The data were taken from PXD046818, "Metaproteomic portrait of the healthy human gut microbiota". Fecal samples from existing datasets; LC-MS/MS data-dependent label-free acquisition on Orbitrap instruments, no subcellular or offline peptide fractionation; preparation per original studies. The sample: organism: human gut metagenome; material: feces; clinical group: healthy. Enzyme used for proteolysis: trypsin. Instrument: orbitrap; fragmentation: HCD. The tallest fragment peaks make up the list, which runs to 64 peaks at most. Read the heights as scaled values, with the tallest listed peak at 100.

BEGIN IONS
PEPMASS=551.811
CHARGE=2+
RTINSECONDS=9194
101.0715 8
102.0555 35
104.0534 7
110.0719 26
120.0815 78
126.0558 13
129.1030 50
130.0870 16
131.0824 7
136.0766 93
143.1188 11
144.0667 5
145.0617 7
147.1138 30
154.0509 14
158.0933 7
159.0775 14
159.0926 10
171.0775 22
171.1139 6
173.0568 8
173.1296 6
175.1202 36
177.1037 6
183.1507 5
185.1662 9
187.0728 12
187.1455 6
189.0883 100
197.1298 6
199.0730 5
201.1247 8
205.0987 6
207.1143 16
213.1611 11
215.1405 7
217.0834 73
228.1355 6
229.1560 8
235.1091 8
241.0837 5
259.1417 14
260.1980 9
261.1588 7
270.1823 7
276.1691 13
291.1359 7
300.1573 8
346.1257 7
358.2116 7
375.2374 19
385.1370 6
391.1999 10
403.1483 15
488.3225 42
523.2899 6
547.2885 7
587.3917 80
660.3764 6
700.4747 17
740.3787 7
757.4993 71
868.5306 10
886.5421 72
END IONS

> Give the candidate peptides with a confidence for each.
{"SEEGIVLVTR": "99%"}

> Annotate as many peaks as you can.
a2: 189.09
y5: 587.39
b2: 217.08
y8: 886.54
y7: 757.50
y4: 488.32
y1: 175.12
immonium E: 102.06
y3: 375.24
y6: 700.47
b4: 403.15
internal-EG-CO: 159.08
y2-NH3: 259.14
y2: 276.17
internal-EG: 187.07
internal-GI-CO: 143.12
internal-IV: 213.16
y8-H2O: 868.53
internal-IV-CO: 185.17
internal-VT: 201.12
internal-EGI: 300.16
b3: 346.13
internal-GIV: 270.18
y3-NH3: 358.21
y1-NH3: 158.09
internal-GI: 171.11
internal-VT-CO: 173.13
b4-H2O: 385.14
b2-H2O: 199.07

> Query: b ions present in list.
b2, b3 and b4.

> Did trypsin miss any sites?
It has none.

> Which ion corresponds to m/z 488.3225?
The ion observed at m/z 488.3225 is y4. It represents the last 4 residues (LVTR), charge 1+.

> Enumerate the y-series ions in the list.
y1, y2, y3, y4, y5, y6, y7 and y8.